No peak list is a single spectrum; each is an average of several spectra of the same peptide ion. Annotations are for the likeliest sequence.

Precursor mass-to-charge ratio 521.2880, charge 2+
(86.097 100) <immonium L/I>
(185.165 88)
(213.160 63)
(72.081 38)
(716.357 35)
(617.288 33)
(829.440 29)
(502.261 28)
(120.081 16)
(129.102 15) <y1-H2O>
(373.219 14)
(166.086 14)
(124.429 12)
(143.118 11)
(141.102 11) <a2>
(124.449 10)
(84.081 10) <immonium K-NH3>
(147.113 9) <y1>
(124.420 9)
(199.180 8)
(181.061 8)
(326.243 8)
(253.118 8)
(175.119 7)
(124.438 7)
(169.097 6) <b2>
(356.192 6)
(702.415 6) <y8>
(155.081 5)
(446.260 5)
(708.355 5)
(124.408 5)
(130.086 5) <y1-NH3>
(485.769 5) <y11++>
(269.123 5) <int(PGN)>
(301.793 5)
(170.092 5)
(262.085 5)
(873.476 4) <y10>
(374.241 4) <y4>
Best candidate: APGNGASIGGLK
Estimated confidence: high, 90%
Modified residues: none | Elemental formula: C44H76N14O15 | Calculated mass: 1040.5615 Da | Explained intensity: 27% | From protein: Phosphoglucomutase (pgm, P36938) | Position in protein: 485-496 | Residues whose order the peaks leave open: G3-N4, G5-I8, G9-L11

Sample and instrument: Material from Escherichia coli was analysed. Precursor fragmentation: HCD.